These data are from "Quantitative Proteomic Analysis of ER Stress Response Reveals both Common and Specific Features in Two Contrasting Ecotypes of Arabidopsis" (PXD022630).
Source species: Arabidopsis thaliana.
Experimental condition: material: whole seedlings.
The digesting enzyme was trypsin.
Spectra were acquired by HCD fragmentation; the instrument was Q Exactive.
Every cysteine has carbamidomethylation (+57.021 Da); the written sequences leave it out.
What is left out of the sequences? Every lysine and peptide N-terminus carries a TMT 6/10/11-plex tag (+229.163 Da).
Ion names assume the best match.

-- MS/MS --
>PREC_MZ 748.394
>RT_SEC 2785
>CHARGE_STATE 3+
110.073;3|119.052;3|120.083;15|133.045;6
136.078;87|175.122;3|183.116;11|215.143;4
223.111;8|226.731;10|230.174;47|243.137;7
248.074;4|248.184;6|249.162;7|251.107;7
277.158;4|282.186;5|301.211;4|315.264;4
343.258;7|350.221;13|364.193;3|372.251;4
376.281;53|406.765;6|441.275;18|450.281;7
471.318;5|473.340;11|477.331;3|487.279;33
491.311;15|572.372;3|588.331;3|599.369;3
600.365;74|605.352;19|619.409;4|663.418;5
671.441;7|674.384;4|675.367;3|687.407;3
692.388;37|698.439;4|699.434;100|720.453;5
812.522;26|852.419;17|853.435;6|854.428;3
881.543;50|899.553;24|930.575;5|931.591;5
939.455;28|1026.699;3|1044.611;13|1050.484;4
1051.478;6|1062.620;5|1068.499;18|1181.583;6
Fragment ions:
376.28 y1 +K
491.31 y2 +D
605.35 y3 +N
692.39 y4 +S
852.42 y5 +C
939.46 y6 +S
1068.50 y7 +E
1181.58 y8 +L
301.21 b1 +A
372.25 b2 +A
487.28 b3 +D
600.37 b4 +L
699.43 b5 +V
812.52 b6 +I
899.55 b7 +S
1062.62 b8 +Y
588.33 y3-NH3
674.38 y4-H2O
675.37 y4-NH3
1050.48 y7-H2O
1051.48 y7-NH3
881.54 b7-H2O
1044.61 b8-H2O
572.37 a4
671.44 a5
215.14 internal LE-CO
223.11 internal SY-CO
243.14 internal LE
248.07 internal SC
249.16 internal YL-CO
251.11 internal SY
277.16 internal YL
364.19 internal ISY
441.28 internal DLVI
133.05 C(cam) immonium
136.08 Y immonium
230.17 tag ion
853.44 y5 isotope
854.43 y5 2nd isotope
Possible peptides:
  AADLVISYLESCSNDK: 90%
Formula: C91[13C]8H161N21[15N]2O33S
Theoretical neutral mass: 2242.1557 Da
Bond coverage: 15 of 15
Neutral mass: 2242.160 Da
Order not fixed by the main ion series: none